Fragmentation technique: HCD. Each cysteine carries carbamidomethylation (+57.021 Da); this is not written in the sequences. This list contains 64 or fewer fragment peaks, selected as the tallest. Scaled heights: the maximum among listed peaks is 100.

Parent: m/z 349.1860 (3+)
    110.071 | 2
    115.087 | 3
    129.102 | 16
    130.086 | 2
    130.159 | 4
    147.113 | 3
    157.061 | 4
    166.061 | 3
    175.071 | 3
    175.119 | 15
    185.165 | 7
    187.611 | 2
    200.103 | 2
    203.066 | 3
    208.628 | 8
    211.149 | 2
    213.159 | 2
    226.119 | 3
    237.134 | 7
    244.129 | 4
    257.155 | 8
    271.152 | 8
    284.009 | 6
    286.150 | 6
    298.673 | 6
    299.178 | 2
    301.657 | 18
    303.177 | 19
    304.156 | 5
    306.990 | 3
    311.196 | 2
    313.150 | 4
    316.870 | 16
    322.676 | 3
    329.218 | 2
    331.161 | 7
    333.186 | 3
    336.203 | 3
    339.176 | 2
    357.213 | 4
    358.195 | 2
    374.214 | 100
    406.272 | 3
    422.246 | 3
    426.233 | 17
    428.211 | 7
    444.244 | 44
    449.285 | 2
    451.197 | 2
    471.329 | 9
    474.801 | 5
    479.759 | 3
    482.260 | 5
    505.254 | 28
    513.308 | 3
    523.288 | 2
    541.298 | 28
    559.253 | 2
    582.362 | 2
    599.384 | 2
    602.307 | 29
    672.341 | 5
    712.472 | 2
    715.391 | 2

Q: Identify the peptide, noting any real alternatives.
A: SDKIPMAQR
Match confidence: 99%

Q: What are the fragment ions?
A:
  175.07 a2+
  175.12 y1+
  187.61 y3++
  200.10 int. AQ
  203.07 b2+
  244.13 int. DK
  271.15 b5++
  286.15 y2-NH3+
  301.66 y5++
  303.18 y2+
  313.15 b3-H2O+
  331.16 b3+
  357.21 int. DKI
  358.20 y6++
  374.21 y3+
  422.25 y7++
  426.23 b4-H2O+
  444.24 b4+
  479.76 y8++
  505.25 y4+
  523.29 b5-H2O+
  541.30 b5+
  602.31 y5+
  672.34 b6+
  715.39 y6+

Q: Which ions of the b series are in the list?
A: b2, b3, b4, b5 and b6.

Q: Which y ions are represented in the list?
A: y1, y2, y3, y4, y5, y6, y7 and y8.

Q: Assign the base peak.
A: What appears at m/z 374.214 is y3+, namely the last 3 residues (AQR), charge 1+.